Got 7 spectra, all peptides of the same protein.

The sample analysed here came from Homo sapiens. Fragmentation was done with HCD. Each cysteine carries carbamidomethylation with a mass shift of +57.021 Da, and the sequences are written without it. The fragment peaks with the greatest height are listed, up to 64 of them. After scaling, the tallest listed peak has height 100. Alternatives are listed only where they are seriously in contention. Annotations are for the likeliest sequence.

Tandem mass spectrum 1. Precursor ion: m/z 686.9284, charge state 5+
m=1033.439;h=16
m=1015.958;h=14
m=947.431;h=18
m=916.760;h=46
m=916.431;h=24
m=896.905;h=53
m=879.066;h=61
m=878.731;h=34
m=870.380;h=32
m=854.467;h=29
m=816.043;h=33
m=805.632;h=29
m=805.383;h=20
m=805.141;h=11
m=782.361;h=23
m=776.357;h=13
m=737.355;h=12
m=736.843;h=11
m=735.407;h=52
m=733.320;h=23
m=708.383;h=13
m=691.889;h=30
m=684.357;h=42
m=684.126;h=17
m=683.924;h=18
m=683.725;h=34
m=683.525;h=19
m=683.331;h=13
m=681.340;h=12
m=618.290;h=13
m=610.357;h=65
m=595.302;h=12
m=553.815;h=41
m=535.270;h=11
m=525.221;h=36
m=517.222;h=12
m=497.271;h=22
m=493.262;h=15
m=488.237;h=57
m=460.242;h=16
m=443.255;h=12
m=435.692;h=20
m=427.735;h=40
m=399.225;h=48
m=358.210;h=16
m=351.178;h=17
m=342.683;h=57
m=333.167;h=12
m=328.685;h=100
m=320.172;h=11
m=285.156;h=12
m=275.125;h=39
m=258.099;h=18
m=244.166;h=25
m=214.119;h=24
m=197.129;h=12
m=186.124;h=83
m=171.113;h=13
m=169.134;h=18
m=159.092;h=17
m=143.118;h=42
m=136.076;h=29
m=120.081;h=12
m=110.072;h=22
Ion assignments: immonium H at 110.072 | immonium F at 120.081 | immonium Y at 136.076 | LG-28 internal at 143.118 | immonium W at 159.092 | PV-28 internal at 169.134 | LG internal at 171.113 | a2 at 186.124 | PV internal at 197.129 | b2 at 214.119 | y2 at 244.166 | HH internal at 275.125 | b3-18 at 333.167 | b6(2+) at 342.683 | b3 at 351.178 | y3 at 358.210 | b7(2+) at 399.225 | b8(2+) at 427.735 | y7(2+) at 435.692 | a4 at 460.242 | b4 at 488.237 | y8(2+) at 517.222 | b10-17(2+) at 535.270 | y5 at 618.290 | precursor-18(5+) at 683.331 | precursor-17(5+) at 683.525 | precursor-17(5+) M+1 at 683.725 | precursor-17(5+) M+2 at 683.924 | precursor-17(5+) M+3 at 684.126 | b6 at 684.357 | y6 at 733.320 | y20(3+) at 782.361 | y21(3+) at 816.043 | b8 at 854.467 | y7 at 870.380 | y23(3+) at 878.731 | y23(3+) M+1 at 879.066 | y14(2+) at 896.905 | y24(3+) at 916.431 | y24(3+) M+1 at 916.760 | y15(2+) at 947.431 | y16(2+) at 1015.958 | y8 at 1033.439
Top hit: NVHHPVLGMTGSGIHTPLESFWYHDMENPK
Certainty: firm

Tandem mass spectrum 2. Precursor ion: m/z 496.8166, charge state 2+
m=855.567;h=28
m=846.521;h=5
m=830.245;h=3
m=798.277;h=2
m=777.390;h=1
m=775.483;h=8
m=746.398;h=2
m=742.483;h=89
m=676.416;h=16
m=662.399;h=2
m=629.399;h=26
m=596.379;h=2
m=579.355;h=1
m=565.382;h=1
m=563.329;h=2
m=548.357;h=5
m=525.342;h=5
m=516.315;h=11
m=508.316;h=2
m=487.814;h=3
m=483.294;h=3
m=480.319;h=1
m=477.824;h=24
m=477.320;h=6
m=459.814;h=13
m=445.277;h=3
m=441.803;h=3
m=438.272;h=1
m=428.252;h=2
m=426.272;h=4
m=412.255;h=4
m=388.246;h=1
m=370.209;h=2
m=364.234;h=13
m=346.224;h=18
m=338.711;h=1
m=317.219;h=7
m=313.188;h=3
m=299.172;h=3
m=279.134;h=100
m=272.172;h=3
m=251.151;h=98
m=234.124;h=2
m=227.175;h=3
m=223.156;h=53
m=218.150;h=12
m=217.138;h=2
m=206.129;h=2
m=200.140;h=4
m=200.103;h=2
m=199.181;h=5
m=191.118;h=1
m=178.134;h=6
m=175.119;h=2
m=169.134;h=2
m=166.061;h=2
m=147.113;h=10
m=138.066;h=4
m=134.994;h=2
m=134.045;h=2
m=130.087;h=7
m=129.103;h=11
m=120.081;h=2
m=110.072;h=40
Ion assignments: immonium H at 110.072 | y1-18 at 129.103 | y1-17 at 130.087 | y1 at 147.113 | LI-28 internal at 199.181 | AQ internal at 200.103 | y2-18 at 200.140 | y2 at 218.150 | a2 at 223.156 | LI internal at 227.175 | b2 at 251.151 | AQV internal at 299.172 | IAQ internal at 313.188 | y3 at 317.219 | b6(2+) at 338.711 | b3-18 at 346.224 | b3 at 364.234 | AQVA internal at 370.209 | b7(2+) at 388.246 | IAQV internal at 412.255 | IIAQ internal at 426.272 | y4-17 at 428.252 | y4 at 445.277 | b4 at 477.320 | precursor-18(2+) at 487.814 | y5 at 516.315 | b5 at 548.357 | y6 at 629.399 | b6 at 676.416 | y7 at 742.483 | b7 at 775.483 | b8 at 846.521 | y8 at 855.567
Top hit: HLIIAQVAK
Certainty: firm

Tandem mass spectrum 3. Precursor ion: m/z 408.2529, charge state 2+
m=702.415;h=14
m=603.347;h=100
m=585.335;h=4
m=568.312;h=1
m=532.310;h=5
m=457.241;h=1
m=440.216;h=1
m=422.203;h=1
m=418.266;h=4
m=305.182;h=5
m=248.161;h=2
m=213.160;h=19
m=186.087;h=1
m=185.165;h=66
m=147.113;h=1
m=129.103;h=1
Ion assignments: y1-18 at 129.103 | y1 at 147.113 | a2 at 185.165 | AN internal at 186.087 | b2 at 213.160 | y2 at 248.161 | y3 at 305.182 | y4 at 418.266 | y5 at 532.310 | y6-18 at 585.335 | y6 at 603.347 | y7 at 702.415
Top hit: LVANLGTK
Certainty: firm

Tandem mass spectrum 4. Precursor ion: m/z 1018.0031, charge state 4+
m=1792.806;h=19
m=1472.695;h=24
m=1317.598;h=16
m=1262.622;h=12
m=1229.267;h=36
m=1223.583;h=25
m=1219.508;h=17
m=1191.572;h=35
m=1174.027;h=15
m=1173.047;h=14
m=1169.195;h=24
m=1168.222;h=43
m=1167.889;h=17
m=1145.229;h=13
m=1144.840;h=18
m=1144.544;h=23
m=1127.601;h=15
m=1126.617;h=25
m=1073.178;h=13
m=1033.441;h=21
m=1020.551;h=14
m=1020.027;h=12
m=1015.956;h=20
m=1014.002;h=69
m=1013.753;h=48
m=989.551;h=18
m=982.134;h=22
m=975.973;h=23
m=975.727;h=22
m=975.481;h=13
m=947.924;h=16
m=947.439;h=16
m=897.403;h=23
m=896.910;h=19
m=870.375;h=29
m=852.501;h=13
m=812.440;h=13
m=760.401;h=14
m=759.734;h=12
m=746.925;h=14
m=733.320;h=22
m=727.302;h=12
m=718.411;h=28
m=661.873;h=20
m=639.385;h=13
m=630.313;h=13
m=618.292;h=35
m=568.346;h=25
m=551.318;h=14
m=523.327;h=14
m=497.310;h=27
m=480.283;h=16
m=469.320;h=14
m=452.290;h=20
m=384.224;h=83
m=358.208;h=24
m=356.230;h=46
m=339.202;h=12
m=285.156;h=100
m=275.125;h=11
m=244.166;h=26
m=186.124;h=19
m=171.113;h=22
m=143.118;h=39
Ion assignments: a2 at 143.118 | b2 at 171.113 | y2 at 244.166 | HH internal at 275.125 | b3 at 285.156 | a4 at 356.230 | y3 at 358.208 | b4 at 384.224 | b5-17 at 480.283 | b5 at 497.310 | b6-17 at 551.318 | b6 at 568.346 | y5 at 618.292 | b7 at 639.385 | b13(2+) at 661.873 | b14(2+) at 718.411 | y11(2+) at 727.302 | y6 at 733.320 | b15(2+) at 746.925 | b23(3+) at 759.734 | b16(2+) at 812.440 | b9 at 852.501 | y7 at 870.375 | y14(2+) at 896.910 | y15(2+) at 947.439 | y35(4+) at 975.481 | y35(4+) M+1 at 975.727 | y35(4+) M+2 at 975.973 | b10 at 989.551 | precursor-17(4+) at 1013.753 | precursor-17(4+) M+1 at 1014.002 | y16(2+) at 1015.956 | b21(2+) at 1020.027 | y8 at 1033.441 | y28(3+) at 1073.178 | b11 at 1126.617 | y19(2+) at 1144.544 | y31(3+) at 1167.889 | y31(3+) M+1 at 1168.222 | y20(2+) at 1173.047 | y32(3+) at 1191.572 | y9 at 1219.508 | y21(2+) at 1223.583 | y33(3+) at 1229.267 | y23(2+) at 1317.598 | y14 at 1792.806
Top hit: GINVLAANVHHPVLGMTGSGIHTPLESFWYHDMENPK
Certainty: firm

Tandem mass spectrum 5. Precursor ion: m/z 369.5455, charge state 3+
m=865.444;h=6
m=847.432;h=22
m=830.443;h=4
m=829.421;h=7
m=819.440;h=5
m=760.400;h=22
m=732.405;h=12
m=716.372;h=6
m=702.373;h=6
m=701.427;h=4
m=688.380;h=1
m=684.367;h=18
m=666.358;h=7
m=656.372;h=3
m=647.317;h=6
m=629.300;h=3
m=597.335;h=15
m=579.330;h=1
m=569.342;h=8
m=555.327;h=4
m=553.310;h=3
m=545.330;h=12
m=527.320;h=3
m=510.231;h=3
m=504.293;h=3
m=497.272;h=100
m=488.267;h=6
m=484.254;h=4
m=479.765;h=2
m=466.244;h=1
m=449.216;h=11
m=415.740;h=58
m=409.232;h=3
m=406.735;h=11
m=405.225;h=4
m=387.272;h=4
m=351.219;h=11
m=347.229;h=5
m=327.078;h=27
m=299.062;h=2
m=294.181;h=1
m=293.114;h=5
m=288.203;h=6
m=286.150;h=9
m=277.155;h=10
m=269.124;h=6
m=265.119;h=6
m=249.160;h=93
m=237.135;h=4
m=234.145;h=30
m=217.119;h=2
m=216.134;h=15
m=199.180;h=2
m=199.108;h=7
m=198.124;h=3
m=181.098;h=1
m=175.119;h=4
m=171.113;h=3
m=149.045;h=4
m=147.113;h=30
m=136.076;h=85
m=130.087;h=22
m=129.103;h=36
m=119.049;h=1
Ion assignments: y1-18 at 129.103 | y1-17 at 130.087 | immonium Y at 136.076 | y1 at 147.113 | PT-28 internal at 171.113 | PT-18 internal at 181.098 | PT internal at 199.108 | y2-18 at 216.134 | y2-17 at 217.119 | y2 at 234.145 | a2 at 249.160 | YE-28 internal at 265.119 | b2 at 277.155 | ER internal at 286.150 | YE internal at 293.114 | y3 at 347.229 | y6(2+) at 351.219 | y7-18(2+) at 406.735 | y7(2+) at 415.740 | YER internal at 449.216 | ERPT internal at 484.254 | y8-18(2+) at 488.267 | y8(2+) at 497.272 | y5-18 at 527.320 | y5 at 545.330 | y6 at 701.427 | a6 at 732.405 | b6 at 760.400
Top hit: LYERPTLSK
Certainty: firm

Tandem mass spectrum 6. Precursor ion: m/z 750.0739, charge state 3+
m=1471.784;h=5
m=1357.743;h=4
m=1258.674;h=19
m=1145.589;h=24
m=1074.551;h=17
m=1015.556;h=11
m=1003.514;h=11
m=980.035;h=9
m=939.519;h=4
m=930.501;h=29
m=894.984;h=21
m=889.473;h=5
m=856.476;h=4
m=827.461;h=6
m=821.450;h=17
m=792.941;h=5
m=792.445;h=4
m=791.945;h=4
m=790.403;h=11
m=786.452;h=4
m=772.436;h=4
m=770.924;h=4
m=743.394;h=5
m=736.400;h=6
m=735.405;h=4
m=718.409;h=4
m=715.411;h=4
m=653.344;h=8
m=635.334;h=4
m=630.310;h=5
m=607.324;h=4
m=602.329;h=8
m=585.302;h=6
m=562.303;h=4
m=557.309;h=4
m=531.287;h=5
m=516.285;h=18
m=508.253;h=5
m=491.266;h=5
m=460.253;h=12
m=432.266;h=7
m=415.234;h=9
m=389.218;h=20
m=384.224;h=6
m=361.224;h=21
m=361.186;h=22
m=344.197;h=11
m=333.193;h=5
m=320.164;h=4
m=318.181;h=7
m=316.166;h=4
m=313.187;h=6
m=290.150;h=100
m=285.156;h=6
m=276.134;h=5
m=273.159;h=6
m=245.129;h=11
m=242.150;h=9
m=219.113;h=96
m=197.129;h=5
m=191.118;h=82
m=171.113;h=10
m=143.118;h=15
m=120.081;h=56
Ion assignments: immonium F at 120.081 | AV-28 internal at 143.118 | AV internal at 171.113 | a2 at 191.118 | PV internal at 197.129 | b2 at 219.113 | AVA internal at 242.150 | AFG internal at 276.134 | GIN internal at 285.156 | b3 at 290.150 | FAV internal at 318.181 | y3 at 320.164 | a4 at 361.224 | GINV internal at 384.224 | b4 at 389.218 | b5 at 460.253 | y5 at 516.285 | b6 at 607.324 | y6 at 653.344 | y14(2+) at 736.400 | y7 at 790.403 | y15(2+) at 792.941 | y16(2+) at 821.450 | y8 at 889.473 | y17(2+) at 894.984 | y18(2+) at 930.501 | y19(2+) at 980.035 | y9 at 1003.514 | y20(2+) at 1015.556 | y10 at 1074.551 | y11 at 1145.589 | y12 at 1258.674 | y13 at 1357.743 | y14 at 1471.784
Top hit: AFAVAFGINVLAANVHHPVLGM
Certainty: firm

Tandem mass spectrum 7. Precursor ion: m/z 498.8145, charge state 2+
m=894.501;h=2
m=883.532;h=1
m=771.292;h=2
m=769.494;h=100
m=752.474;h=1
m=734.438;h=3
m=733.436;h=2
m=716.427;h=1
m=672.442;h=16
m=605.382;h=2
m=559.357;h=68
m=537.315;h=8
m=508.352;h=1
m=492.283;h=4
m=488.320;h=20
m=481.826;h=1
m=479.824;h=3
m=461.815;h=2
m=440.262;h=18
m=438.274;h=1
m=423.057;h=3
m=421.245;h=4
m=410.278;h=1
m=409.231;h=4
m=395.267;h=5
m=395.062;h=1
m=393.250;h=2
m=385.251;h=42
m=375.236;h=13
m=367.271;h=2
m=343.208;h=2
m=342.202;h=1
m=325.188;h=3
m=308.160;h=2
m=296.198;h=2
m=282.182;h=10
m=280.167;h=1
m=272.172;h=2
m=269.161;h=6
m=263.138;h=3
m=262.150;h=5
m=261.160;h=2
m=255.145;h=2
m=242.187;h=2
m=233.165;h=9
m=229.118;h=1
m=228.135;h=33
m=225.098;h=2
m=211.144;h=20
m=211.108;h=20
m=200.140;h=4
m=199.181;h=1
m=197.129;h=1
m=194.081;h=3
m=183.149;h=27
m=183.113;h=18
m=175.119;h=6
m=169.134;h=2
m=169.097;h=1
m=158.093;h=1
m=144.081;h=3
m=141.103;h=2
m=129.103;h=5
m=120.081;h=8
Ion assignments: y1-17 at 158.093 | y1 at 175.119 | PL-28 internal at 183.149 | a2 at 200.140 | b2-17 at 211.108 | PL internal at 211.144 | b2 at 228.135 | y2 at 262.150 | PLA internal at 282.182 | b3-17 at 308.160 | b3 at 325.188 | y3 at 375.236 | y7(2+) at 385.251 | PLAL internal at 395.267 | a4 at 410.278 | b4-17 at 421.245 | b4 at 438.274 | y4 at 488.320 | b5-17 at 492.283 | PLALI internal at 508.352 | y5 at 559.357 | y6 at 672.442 | y7-17 at 752.474 | y7 at 769.494 | y8 at 883.532
Top hit: LNPLALISR
Certainty: firm

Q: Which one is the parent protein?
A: Biotinidase (BTD, P43251).

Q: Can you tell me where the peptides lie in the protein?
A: LNPLALISR (71-79), LVANLGTK (169-176), AFAVAFGINVLAANVHHPVLGM (287-308), GINVLAANVHHPVLGMTGSGIHTPLESFWYHDMENPK (293-329), NVHHPVLGMTGSGIHTPLESFWYHDMENPK (300-329), HLIIAQVAK (331-339), LYERPTLSK (427-435).

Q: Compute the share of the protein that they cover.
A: 14% of the protein: 78 of 543 residues.